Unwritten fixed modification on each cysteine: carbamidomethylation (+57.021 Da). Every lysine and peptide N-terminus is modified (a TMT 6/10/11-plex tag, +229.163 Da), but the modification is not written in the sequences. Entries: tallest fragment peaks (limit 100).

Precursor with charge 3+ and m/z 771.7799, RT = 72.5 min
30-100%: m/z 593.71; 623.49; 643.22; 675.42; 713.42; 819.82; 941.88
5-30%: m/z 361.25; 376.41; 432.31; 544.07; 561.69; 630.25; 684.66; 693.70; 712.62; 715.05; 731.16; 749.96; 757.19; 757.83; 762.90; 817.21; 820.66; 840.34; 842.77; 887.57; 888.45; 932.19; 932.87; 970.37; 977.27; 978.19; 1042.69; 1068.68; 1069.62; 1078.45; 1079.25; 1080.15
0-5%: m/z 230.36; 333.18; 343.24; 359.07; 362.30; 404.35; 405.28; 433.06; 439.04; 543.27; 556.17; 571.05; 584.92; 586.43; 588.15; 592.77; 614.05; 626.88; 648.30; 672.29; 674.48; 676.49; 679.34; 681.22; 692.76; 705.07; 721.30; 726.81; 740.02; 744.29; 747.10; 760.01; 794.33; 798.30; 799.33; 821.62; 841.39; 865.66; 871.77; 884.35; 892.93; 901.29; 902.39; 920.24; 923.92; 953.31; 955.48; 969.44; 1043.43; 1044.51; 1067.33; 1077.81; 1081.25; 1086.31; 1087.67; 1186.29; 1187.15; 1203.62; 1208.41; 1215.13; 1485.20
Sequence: MAPTPLLDTTRPDSLVK
Conf.: 0.99
Precursor error: -0.0 ppm
Explained intensity: 50%
Cleavages seen: 8 of 16
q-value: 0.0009
Source protein: Autophagy-related protein 2 homolog A (Atg2a, Q6P4T0)
Residues: 411-427
Precursor neutral mass: 2312.318 Da
Residues whose order the peaks leave open: P3-T4, P5-D8, T9-R11, S14-V16
Ion assignments:
mz,ion
333.18,a1
361.25,b1
362.30,b1 iso1
376.41,y1
404.35,a2
432.31,b2
623.49,y9(2+)
630.25,b4
675.42,y4
676.49,y4 iso1
713.42,b11(2+)
762.90,b12(2+)
819.82,b13(2+)
842.77,y13(2+)
887.57,y6
888.45,y6 iso1
941.88,y15(2+)
977.27,y16(2+)
1068.68,b8
1069.62,b8 iso1

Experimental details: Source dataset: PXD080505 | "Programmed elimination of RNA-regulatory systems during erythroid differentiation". The study covers Homo sapiens and Mus musculus. Recorded for this sample: material: sorted blood reticulocytes; method: TMT multiplexed, SPS-MS3 with FAIMS; fraction: BPRP fraction 12. The proteins had been digested by trypsin. Fragment ions were generated by CID. MS2 resolution: low (0.5 m/z tolerance).